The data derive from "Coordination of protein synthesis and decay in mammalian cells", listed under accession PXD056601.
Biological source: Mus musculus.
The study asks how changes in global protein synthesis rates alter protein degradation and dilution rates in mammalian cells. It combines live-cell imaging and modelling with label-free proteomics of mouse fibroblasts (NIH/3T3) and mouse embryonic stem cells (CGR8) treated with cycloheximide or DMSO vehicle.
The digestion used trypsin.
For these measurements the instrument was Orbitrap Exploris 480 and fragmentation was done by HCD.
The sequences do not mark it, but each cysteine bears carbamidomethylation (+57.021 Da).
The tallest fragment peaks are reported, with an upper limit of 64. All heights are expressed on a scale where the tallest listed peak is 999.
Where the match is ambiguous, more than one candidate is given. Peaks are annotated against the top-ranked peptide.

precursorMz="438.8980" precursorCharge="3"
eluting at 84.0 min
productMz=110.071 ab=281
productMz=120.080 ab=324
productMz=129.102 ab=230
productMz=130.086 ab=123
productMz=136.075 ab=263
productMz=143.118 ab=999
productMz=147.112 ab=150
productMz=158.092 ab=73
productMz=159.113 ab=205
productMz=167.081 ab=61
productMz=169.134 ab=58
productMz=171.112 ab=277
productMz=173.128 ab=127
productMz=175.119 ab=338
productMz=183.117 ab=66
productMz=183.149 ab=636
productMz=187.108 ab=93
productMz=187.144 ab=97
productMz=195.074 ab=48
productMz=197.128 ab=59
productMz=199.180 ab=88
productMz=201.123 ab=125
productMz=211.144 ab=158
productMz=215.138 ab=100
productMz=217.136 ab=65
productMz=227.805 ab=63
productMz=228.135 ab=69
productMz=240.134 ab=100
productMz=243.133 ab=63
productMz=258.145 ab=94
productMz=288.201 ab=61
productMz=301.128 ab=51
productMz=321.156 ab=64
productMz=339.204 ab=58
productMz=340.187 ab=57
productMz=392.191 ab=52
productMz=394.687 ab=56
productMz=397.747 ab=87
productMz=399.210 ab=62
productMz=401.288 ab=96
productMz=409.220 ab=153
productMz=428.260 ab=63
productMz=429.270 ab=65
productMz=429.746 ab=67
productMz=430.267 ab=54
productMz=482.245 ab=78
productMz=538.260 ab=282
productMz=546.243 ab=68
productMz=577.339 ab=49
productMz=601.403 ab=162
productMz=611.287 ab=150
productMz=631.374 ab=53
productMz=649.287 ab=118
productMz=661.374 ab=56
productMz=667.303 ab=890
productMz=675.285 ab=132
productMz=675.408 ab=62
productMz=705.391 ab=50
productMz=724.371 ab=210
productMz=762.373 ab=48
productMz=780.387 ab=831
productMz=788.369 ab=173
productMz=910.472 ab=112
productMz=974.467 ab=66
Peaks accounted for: imm H (110.071), a2 (143.118), y1-NH3 (158.092), b2 (171.112), y1 (175.119), b3 (228.135), int(GIS-H2O) (240.134), int(GIS) (258.145), y6++ (394.687), y3 (399.210), y4-CH4SO (482.245), y4 (546.243), y5-CH4SO (611.287), y5 (675.285), y6-CH4SO (724.371), y6 (788.369), y8-CH4SO (910.472), y8 (974.467)
Ranking:
1. GLGISVLEM(ox)SHR [very strong]
Formula: C55H95N17O18S
Calculated mass: 1313.6762 Da
Precursor mass error: -3.0 ppm
Share of listed intensity explained: 33%
Cleavages seen: 8 of 11
From protein: Phosphoserine aminotransferase (Psat1, Q99K85)
Taxon: Mus musculus
Observed mass: 1313.672 Da
Residues whose order the peaks leave open: G1-L2, S5-V6, S10-H11